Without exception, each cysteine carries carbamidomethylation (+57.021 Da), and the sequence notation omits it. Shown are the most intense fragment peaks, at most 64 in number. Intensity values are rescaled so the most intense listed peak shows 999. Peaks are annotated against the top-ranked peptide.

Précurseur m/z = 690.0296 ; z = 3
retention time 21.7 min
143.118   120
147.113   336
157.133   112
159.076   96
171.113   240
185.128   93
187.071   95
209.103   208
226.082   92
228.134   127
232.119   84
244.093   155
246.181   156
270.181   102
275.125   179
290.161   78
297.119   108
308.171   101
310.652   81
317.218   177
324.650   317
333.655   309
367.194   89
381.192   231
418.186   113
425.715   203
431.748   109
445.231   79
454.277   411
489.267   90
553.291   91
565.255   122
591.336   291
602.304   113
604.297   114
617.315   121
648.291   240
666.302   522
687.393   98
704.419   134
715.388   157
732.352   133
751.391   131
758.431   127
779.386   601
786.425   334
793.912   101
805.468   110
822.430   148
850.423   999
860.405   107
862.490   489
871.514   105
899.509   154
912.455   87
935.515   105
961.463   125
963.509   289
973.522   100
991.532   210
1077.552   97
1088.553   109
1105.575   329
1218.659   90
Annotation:
147.113  y1 +K
246.181  y2 +V
317.218  y3 +A
454.277  y4 +H
591.336  y5 +H
704.419  y6 +L
805.468  y7 +T
862.490  y8 +G
431.748  y8++
991.532  y9 +E
1105.575  y10 +N
553.291  y10++
1218.659  y11 +L
418.186  b3 +RNM[Oxidation]
565.255  b4 +F
666.302  b5 +T
333.655  b5++
779.386  b6 +I
850.423  b7 +A
425.715  b7++
963.509  b8 +L
1077.552  b9 +N
687.393  y6-NH3
973.522  y9-H2O
1088.553  y10-NH3
602.304  b5-CH4SO
648.291  b5-H2O
324.650  b5-H2O++
715.388  b6-CH4SO
381.192  b6-H2O++
786.425  b7-CH4SO
899.509  b8-CH4SO
751.391  a6
822.430  a7
935.515  a8
143.118  internal-AV-CO
157.133  internal-IA-CO
159.076  internal-GT
171.113  internal-AV
185.128  internal-IA
187.071  internal-EG
209.103  internal-HA
226.082  internal-NE-H2O
228.134  internal-LN
244.093  internal-NE
275.125  internal-HH
308.171  internal-HAV
445.231  internal-HHAV
Peptide call: RNM[Oxidation]FTIALNEGTLHHAVK 0.99
Modified residues: oxidation on M3; Monoisotopic mass: 2067.0684 Da; Precursor error: -0.7 ppm; Backbone bonds with an ion: 15 of 17; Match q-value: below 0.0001; Source protein: Small ribosomal subunit protein uS5 (rpsE, B6EPU2); Residues: 69-86; Organism: Aliivibrio salmonicida; Neutral mass: 2067.067 Da; Order not fixed by the main ion series: R1-M3

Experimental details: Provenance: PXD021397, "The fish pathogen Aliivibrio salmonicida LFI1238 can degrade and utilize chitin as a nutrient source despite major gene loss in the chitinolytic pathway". Sample species: Aliivibrio salmonicida LFI1238. Recorded for this sample: strain: LFI1238; medium: minimal medium with 1% beta-chitin as sole carbon source; time: mid-exponential phase. Peptides were generated by digestion with trypsin. The mass spectrometer used was Q Exactive, with HCD as the fragmentation method.